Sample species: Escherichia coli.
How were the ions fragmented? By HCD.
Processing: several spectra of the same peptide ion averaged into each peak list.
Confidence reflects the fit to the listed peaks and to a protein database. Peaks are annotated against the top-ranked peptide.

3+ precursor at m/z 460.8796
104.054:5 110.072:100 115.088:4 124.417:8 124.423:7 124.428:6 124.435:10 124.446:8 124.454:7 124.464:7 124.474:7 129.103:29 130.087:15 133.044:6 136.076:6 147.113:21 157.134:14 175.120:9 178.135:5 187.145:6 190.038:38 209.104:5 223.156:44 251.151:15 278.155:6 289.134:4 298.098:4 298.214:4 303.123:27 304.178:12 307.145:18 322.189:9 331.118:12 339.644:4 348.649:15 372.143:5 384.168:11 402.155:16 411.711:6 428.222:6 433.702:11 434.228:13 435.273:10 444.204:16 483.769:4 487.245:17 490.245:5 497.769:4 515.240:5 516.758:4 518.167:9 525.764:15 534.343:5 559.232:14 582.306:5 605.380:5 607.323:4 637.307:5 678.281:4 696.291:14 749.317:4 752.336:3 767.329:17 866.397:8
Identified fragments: 147.113 y1+ +K, 307.145 y2+ +C[Carbamidomethyl], 444.204 y3+ +H, 559.232 y4+ +D, 696.291 y5+ +H, 348.649 y5++, 767.329 y6+ +A, 384.168 y6++, 866.397 y7+ +V, 433.702 y7++, 490.245 y8++ +L, 525.764 y9++ +A, 582.306 y10++ +I, 331.118 b2+ +H[Phospho]I, 402.155 b3+ +A, 515.240 b4+ +L, 411.711 b7++ +VAH, 129.103 y1-H2O+, 130.087 y1-NH3+, 289.134 y2-H2O+, 678.281 y5-H2O+, 339.644 y5-H2O++, 749.317 y6-H2O+, 516.758 y9-H2O++, 190.038 a1+, 303.123 a2+, 487.245 a4+, 428.222 p-H3PO4+++, 209.104 int(AH), 298.098 int(HC[Carbamidomethyl]), 298.214 int(IAL), 110.072 immonium H, 133.044 immonium C(cam)
Peptide call: H[Phospho]IALVAHDHC[Carbamidomethyl]K
Chance of being right: 0.99
Theoretical neutral mass: 1379.6170 Da